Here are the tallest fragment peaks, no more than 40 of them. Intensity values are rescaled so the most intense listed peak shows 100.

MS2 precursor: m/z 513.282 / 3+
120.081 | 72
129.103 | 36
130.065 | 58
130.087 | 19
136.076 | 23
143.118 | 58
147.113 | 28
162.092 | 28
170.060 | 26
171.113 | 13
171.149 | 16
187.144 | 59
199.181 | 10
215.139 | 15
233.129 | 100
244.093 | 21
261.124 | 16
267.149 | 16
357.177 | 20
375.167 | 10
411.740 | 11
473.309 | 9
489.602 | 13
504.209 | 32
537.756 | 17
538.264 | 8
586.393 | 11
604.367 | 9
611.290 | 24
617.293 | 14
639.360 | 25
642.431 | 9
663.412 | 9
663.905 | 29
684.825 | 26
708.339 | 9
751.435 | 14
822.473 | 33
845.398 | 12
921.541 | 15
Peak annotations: y_1 (147.113) | y_5 (604.367) | y_6 (751.435) | y_7 (822.473) | y_7^2+ (411.740) | y_8 (921.541) | y_11^2+ (639.360) | b_2 (261.124) | b_3 (375.167) | b_4 (504.209) | b_5 (617.293) | y_1-H2O (129.103) | y_1-NH3 (130.087) | a_2 (233.129) | int. VA-CO (143.118) | int. VA (171.113) | int. TI-CO (187.144) | int. TI (215.139) | int. NE (244.093) | int. NEL (357.177) | immonium F (120.081) | immonium Y (136.076)
Assignment: [Delta:H(2)C(2)]-AYNELVAFKDTIK (probable)
Share of listed intensity explained: 66%
Cleavages seen: 8 of 12
Protein match: Chaperonin containing TCP1 subunit 6 (CCT6, Q9VXQ5)
Residues: 420-432
Protein's organism: Drosophila melanogaster

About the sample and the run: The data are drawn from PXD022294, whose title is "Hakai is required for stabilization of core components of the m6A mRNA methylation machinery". Species sampled: Drosophila melanogaster. Experimental condition: strain: S2R+; material: cells; silac mix: Hakai knockdown (heavy) vs lacZ control knockdown (light), forward. The digest was prepared with trypsin. Acquisition: HCD on Q Exactive Plus.